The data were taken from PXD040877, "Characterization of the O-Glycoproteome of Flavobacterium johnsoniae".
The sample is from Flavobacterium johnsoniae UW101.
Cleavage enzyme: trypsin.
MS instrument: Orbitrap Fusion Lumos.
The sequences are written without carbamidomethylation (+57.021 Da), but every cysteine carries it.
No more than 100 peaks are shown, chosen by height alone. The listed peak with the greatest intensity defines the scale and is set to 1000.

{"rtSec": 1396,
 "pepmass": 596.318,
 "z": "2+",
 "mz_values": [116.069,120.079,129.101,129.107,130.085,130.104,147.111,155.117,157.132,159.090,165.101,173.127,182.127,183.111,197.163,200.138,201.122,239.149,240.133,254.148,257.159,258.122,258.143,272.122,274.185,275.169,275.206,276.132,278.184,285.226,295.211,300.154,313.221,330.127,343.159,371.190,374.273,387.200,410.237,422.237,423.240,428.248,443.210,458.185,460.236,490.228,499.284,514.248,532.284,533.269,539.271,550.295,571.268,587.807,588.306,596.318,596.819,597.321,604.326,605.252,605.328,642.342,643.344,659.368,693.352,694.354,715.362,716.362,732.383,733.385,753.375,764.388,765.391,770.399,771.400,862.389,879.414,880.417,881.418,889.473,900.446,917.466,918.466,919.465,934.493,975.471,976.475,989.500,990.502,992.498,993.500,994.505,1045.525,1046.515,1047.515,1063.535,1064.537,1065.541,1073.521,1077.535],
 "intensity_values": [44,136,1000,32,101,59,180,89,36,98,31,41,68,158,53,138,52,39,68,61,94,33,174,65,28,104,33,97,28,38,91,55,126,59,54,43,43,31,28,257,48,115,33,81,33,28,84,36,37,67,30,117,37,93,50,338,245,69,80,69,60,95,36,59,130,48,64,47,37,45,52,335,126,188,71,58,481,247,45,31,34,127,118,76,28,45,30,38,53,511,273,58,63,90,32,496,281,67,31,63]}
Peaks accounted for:
| m/z | ion |
|---|---|
| 129.101 | y1-H2O |
| 992.498 | y8 |
| 1063.535 | y9 |
| 879.414 | y7 |
| 596.318 | prec 2+ |
| 764.388 | y6 |
| 1064.537 | y9 iso1 |
| 993.500 | y8 iso1 |
| 422.237 | y3 |
| 880.417 | y7 iso1 |
| 596.819 | prec 2+ iso1 |
| 770.399 | b7 |
| 147.111 | y1 |
| 258.143 | y2-NH3 |
| 183.111 | b2-NH3 |
| 200.138 | b2 |
| 120.079 | imm(F) |
| 693.352 | y5 |
| 917.466 | b8 |
| 765.391 | y6 iso1 |
| 313.221 | b3 |
| 918.466 | b8 iso1 |
| 550.295 | y4 |
| 428.248 | b4 |
| 275.169 | y2 |
| 130.085 | y1-NH3 |
| 276.132 | int. QF |
| 642.342 | b6 |
| 257.159 | y2-H2O |
| 587.807 | prec-NH3 2+ |
| 295.211 | b3-H2O |
| 1046.515 | y9-NH3 |
| 499.284 | b5 |
| 458.185 | int. DAE[Methyl]Q |
| 919.465 | b8 iso2 |
| 771.400 | b7 iso1 |
| 597.321 | prec 2+ iso2 |
| 182.127 | b2-H2O |
| 1065.541 | y9 iso2 |
| 533.269 | y4-NH3 |
| 272.122 | int. E[Methyl]Q |
| 1045.525 | b9 |
| 330.127 | int. DAE[Methyl] |
| 130.104 | y1-H2O iso1 |
| 862.389 | y7-NH3 |
| 994.505 | y8 iso2 |
| 300.154 | int. AID |
| 343.159 | int. AE[Methyl]Q |
| 753.375 | b7-NH3 |
| 588.306 | prec-NH3 2+ iso1 |
| 694.354 | y5 iso1 |
| 423.240 | y3 iso1 |
| 881.418 | y7 iso2 |
| 975.471 | y8-NH3 |
| 371.190 | int. AIDA |
| 285.226 | a3 |
| 532.284 | y4-H2O |
| 643.344 | b6 iso1 |
| 900.446 | b8-NH3 |
| 443.210 | int. IDAE[Methyl] |
| 1047.515 | y9-NH3 iso1 |
| 889.473 | a8 |
| 976.475 | y8-NH3 iso1 |
| 410.237 | b4-H2O |
| 490.228 | int. AE[Methyl]QF |
Proposed peptides:
- KAIDAE[Methyl]QFQK, probable, 90%
Mods: methylation on E6 | Calculated monoisotopic mass: 1190.6295 Da | Explained intensity: 84% | Bonds covered: 9 of 9 | Protein: TPR repeat-containing protein (Fjoh_0488, A5FMN9) | Location: 28-37 | Protein's organism: Flavobacterium johnsoniae | Order not shown by the fragments: none